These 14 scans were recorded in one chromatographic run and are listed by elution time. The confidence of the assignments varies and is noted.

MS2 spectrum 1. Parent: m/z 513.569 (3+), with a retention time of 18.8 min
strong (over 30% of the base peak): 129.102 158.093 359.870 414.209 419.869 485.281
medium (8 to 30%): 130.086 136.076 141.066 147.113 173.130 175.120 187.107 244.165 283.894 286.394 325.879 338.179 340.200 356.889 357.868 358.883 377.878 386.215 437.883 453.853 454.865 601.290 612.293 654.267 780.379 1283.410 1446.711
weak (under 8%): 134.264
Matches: no peptide assigned

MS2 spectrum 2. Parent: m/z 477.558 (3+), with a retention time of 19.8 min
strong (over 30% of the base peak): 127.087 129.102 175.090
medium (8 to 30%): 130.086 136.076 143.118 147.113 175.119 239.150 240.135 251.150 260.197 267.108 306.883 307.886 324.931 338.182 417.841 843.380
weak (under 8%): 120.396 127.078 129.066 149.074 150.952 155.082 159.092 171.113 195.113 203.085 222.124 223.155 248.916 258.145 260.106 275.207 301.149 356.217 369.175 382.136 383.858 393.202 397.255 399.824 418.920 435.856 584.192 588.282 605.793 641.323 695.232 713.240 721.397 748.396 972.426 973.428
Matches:
1. AMQKESDDEHIK: high
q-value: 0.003
Protein: adenosylhomocysteine nucleosidase (TDE_0105, Q73RI3)
Marked peaks:
147.113,y1
260.197,y2
397.255,y3
641.323,y5
843.380,y7
972.426,y8
203.085,b2
588.282,b5
129.102,y1-H2O
130.086,y1-NH3
605.793,y10-H2O 2+
175.090,a2
382.136,int DEH
973.428,y8 isotope

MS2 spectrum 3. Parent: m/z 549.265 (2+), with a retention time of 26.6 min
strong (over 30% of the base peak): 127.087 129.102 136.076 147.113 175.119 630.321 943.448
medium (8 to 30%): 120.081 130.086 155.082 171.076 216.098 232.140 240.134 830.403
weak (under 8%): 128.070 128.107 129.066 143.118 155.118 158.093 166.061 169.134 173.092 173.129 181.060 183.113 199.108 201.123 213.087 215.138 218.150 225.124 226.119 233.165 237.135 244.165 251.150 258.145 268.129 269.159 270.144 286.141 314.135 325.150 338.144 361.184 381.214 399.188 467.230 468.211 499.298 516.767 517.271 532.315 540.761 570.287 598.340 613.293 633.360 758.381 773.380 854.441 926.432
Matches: unidentified

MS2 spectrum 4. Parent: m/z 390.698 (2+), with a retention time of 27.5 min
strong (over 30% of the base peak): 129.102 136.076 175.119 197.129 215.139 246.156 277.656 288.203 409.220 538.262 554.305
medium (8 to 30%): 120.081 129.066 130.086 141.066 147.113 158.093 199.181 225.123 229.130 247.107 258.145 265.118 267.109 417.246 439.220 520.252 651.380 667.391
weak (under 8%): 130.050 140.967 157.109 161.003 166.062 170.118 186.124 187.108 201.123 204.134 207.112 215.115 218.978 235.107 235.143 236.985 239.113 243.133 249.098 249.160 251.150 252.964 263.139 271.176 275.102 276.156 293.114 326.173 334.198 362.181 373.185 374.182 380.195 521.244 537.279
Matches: no peptide assigned

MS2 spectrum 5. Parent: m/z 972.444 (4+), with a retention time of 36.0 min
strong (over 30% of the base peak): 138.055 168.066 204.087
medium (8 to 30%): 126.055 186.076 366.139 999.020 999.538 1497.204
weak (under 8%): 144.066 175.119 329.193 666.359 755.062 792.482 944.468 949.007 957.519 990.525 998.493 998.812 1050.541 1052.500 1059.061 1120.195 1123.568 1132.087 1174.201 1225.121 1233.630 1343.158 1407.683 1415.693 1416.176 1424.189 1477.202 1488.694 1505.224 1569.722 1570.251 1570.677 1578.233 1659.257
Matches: unknown

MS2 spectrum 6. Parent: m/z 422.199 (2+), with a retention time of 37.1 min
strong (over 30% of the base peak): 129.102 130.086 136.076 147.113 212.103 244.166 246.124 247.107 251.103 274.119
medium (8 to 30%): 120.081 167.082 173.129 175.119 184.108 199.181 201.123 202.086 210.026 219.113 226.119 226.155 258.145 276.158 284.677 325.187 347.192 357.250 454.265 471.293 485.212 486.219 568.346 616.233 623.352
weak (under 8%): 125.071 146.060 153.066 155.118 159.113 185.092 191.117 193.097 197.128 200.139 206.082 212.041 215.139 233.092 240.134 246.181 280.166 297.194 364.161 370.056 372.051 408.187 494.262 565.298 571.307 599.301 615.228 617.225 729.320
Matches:
1. DYAFAEK: fairly high
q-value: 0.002
Protein: TPR domain protein (TDE_0447, Q73QJ6)
Marked peaks:
147.113,y1
276.158,y2
347.192,y3
494.262,y4
565.298,y5
129.102,y1-H2O
130.086,y1-NH3
258.145,y2-H2O
251.103,a2
120.081,immonium F
136.076,immonium Y

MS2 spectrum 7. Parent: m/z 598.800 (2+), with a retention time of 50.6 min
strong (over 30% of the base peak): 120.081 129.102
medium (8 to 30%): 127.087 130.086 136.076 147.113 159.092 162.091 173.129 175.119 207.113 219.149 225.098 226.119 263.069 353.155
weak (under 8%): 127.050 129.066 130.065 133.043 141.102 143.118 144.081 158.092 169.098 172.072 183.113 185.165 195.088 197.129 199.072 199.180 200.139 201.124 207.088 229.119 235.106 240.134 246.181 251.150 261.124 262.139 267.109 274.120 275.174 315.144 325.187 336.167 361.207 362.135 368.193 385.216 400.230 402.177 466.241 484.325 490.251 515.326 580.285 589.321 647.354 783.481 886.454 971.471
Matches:
1. FVDM(ox)VVEVDK: medium
Marked peaks:
147.113,y1
262.139,y2
361.207,y3
490.251,y4
589.321,y5
129.102,y1-H2O
130.086,y1-NH3
886.454,y8-CH4SO
219.149,a2
120.081,immonium F

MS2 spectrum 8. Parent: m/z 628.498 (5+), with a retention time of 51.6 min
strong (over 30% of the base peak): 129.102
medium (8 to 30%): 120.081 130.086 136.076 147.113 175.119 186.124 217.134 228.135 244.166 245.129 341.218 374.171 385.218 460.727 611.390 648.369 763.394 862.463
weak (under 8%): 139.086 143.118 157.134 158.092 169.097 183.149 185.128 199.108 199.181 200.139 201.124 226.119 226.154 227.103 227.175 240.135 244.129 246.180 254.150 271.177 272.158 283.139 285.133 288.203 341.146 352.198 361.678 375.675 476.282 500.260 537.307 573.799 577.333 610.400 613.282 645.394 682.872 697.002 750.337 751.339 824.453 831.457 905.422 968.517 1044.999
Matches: unknown

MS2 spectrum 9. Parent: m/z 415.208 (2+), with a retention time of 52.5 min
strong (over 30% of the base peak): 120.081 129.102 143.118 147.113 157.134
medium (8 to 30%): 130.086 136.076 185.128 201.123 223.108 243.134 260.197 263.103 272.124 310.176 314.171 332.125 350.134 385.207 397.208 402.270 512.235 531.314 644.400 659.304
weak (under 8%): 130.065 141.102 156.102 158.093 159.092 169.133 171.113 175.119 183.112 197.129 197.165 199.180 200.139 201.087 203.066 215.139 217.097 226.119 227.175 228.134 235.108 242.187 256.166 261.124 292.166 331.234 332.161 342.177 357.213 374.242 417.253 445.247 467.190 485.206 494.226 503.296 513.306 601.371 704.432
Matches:
1. GIFDSYK: fairly high
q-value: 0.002
Protein: Phosphonopyruvate decarboxylase, putative (TDE_1414, Q73MU3)
Marked peaks:
147.113,y1
310.176,y2
397.208,y3
512.235,y4
659.304,y5
171.113,b2
129.102,y1-H2O
130.086,y1-NH3
292.166,y2-H2O
494.226,y4-H2O
143.118,a2
203.066,int DS
235.108,int FD-CO
263.103,int FD
332.125,int FDS-H2O
350.134,int FDS
120.081,immonium F
136.076,immonium Y

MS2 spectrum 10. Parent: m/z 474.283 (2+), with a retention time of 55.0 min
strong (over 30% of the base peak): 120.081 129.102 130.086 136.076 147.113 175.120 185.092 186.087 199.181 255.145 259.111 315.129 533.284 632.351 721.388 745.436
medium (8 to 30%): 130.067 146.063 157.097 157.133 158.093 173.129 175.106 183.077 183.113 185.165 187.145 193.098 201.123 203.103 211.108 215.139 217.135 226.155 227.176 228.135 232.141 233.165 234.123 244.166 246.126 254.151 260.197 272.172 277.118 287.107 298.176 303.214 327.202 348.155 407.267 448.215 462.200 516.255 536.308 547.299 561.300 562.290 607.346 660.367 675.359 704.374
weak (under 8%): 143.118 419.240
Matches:
1. IINAEFIK: fairly high
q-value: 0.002
Protein: Probable GTP-binding protein EngB (engB, Q73K17)
Marked peaks:
147.113,y1
260.197,y2
407.267,y3
536.308,y4
607.346,y5
721.388,y6
227.176,b2
129.102,y1-H2O
130.086,y1-NH3
199.181,a2
315.129,int NAE
348.155,int AEF
462.200,int NAEF
120.081,immonium F

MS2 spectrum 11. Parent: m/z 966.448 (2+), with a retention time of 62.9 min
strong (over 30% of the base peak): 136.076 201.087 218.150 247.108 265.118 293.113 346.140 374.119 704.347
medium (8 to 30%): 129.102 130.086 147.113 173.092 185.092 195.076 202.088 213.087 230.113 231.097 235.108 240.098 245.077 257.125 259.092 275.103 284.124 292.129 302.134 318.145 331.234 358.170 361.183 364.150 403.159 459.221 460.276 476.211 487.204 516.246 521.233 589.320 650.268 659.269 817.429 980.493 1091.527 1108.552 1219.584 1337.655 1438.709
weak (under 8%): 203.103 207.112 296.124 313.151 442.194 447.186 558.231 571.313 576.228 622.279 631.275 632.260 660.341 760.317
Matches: no reliable match

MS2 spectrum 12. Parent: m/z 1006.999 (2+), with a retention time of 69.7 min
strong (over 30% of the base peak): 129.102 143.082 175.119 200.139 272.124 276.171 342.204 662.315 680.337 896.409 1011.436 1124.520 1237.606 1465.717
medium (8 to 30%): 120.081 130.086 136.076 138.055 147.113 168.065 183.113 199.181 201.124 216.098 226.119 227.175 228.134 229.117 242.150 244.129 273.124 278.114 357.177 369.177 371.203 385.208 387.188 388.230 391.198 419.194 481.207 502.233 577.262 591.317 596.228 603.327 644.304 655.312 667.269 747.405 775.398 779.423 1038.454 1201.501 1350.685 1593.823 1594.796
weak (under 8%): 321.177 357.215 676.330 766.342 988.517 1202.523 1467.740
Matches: no peptide assigned

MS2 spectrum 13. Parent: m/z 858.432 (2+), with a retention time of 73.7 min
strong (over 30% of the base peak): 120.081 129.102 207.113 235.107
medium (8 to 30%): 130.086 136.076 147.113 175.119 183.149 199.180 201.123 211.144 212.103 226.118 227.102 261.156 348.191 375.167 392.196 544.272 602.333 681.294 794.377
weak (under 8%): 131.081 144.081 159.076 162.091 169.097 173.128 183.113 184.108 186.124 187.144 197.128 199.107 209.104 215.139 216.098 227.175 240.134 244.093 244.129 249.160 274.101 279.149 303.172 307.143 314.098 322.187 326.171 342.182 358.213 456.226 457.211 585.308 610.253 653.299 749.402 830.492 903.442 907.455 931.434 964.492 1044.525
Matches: none found

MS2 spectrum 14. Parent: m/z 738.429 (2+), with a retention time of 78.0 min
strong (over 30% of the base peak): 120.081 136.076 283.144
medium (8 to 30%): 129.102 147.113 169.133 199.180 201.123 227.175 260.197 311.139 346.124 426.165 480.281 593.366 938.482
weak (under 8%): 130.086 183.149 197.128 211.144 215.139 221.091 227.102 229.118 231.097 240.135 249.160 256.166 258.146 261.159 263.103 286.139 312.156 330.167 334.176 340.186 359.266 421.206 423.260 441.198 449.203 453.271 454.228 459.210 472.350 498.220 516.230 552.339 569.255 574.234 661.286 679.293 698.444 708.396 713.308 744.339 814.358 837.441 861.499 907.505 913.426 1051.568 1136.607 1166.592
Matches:
1. IILGSMYPELLVK: medium
Marked peaks:
147.113,y1
359.266,y3
472.350,y4
698.444,y6
1136.607,y10
227.175,b2
129.102,y1-H2O
130.086,y1-NH3
199.180,a2
240.135,int LGS-H2O
258.146,int LGS
340.186,int PEL
453.271,int PELL
552.339,int PELLV
136.076,immonium Y
Probable co-eluting peptide: YFDITEDLGYLK, charge 2, m/z 738.87; its peaks: y2 260.197, b2 311.139, y3 423.260, b3 426.165, y4 480.281, y5 593.366, y6 708.396, y7 837.441, y8 938.482, y9 1051.568, y10 1166.592

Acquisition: Sampled organism(s): Treponema denticola ATCC 35405. Sample conditions: strain: ATCC 35405. The enzyme used for digestion was trypsin. Mass spectrometer used: Q Exactive.